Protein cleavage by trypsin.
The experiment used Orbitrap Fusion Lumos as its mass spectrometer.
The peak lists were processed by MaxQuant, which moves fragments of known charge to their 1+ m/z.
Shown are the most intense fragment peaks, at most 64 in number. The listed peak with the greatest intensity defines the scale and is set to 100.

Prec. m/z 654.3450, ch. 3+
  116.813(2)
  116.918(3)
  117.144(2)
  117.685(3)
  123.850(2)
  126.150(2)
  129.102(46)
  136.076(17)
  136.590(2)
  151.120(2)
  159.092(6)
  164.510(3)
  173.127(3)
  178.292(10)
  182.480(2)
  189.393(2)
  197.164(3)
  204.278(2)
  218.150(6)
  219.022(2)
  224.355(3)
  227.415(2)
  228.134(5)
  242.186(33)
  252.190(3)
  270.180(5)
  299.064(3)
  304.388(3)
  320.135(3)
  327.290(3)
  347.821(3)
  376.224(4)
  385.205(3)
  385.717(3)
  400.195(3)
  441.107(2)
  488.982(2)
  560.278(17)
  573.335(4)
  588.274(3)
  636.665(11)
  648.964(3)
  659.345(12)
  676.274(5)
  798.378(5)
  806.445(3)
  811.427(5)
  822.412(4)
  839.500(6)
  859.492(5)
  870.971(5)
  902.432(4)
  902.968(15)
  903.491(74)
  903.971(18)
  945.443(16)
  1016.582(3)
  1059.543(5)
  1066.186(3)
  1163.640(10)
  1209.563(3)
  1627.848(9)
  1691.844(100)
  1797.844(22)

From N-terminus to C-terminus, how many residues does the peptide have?
16 amino acid residues.

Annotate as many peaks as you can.
129.102 -> a1 | 218.150 -> y2 | 242.186 -> a2 | 270.180 -> b2 | 385.205 -> b3 | 798.378 -> b6 | 806.445 -> y7 | 839.500 -> y8-CH4SO | 870.971 -> y15-CH4SO^2+ | 902.968 -> y15^2+ | 903.491 -> y8 | 945.443 -> b7 | 1016.582 -> y9 | 1163.640 -> y10 | 1627.848 -> y14-CH4SO | 1691.844 -> y14

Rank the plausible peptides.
{"[Carbamidomethyl]-VLDFEHFLPM[Oxidation]LQTVAK": "90%"}

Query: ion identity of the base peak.
The ion at m/z 1691.844 is y14, corresponding to the last 14 residues (DFEHFLPMLQTVAK), charge 1+.

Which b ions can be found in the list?
b2, b3, b6 and b7.

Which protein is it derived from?
Myosin light polypeptide 6 (Myl6, Q60605), residues 64 to 79.